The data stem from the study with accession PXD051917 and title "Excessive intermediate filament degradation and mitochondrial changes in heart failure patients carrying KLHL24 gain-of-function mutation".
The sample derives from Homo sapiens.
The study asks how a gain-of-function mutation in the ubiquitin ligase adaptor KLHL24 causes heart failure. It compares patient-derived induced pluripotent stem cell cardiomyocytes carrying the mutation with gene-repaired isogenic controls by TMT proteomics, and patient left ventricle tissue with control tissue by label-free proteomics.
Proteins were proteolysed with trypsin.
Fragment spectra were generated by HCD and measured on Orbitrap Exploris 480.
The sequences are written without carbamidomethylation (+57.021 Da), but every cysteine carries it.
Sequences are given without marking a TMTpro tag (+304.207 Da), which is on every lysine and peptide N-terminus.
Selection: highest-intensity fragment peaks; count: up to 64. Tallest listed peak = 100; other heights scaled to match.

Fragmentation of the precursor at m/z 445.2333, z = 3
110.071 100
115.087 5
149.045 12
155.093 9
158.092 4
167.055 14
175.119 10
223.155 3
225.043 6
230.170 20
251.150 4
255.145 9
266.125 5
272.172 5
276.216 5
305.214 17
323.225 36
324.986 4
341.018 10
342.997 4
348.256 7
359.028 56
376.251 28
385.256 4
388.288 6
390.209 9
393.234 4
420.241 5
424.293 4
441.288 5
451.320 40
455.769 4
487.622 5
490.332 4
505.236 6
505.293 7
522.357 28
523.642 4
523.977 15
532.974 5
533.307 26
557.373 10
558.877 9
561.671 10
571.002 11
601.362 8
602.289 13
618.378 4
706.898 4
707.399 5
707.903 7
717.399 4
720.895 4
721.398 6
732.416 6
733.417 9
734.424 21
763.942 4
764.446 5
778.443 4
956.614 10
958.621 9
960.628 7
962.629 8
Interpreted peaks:
y1+ 175.12
y3+ 390.21
y4+ 505.24
y5+ 602.29
b1+ 376.25
b3+ 601.36
y1-NH3+ 158.09
a1+ 348.26
tag ion 305.21
Plausible peptides: {"APQMPDSQR": "90%"}
Chemical formula: C49[13C]7H93N15[15N]2O18S
Theoretical neutral mass: 1332.6781 Da
Bonds covered: 6 of 8
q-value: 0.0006
Source protein: Synaptopodin-2 (SYNPO2, Q9UMS6)
Location: 167-175
Protein's organism: Homo sapiens
Observed mass: 1332.678 Da
Stretches of unproven order: P2-Q3, S7-Q8